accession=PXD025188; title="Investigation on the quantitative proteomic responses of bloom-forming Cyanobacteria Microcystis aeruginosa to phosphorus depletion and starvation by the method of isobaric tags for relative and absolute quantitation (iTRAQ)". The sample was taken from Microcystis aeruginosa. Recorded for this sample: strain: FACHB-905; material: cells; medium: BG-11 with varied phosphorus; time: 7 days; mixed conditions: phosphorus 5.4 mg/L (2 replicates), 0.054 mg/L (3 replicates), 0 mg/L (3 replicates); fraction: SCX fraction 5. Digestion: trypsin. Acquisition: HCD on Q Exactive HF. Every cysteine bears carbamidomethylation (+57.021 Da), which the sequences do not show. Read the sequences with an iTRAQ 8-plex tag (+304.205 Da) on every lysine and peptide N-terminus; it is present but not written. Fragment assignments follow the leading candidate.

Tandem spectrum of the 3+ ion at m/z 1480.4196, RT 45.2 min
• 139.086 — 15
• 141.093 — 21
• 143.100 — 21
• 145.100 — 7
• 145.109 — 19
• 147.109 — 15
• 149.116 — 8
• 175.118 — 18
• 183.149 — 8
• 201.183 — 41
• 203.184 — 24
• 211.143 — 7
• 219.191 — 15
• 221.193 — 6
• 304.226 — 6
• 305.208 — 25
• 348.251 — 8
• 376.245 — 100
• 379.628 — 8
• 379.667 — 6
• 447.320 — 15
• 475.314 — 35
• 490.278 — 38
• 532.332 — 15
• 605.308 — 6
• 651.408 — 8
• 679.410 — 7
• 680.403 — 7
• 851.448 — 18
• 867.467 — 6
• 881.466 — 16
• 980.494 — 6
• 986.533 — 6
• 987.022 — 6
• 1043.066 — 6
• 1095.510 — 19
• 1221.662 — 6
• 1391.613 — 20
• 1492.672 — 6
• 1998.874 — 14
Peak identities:
* 175.118 = y1
* 490.278 = y4
* 605.308 = y5
* 1391.613 = y12
* 1492.672 = y13
* 376.245 = b1
* 475.314 = b2
* 532.332 = b3
* 679.410 = b4
* 851.448 = b6
* 980.494 = b7
* 1095.510 = b8
* 881.466 = b11++
* 986.533 = b13++
* 1043.066 = b14++
* 348.251 = a1
* 447.320 = a2
* 651.408 = a4
* 183.149 = int. PI-CO
* 211.143 = int. PI
* 305.208 = intact tag
Peptide call: AVGFGDEDFSKPIIGIANGFSTITPCNMGINDLAMR isolated at M+2 (confidence 60%); or AVGFGDEDFSKPIIGIAN(deam)GFSTITPCNMGINDLAMR isolated at M+1 (confidence 25%)
The extra dalton could be deamidation or an isotope peak.
Neutral mass: 4438.237 Da (M+2 peak)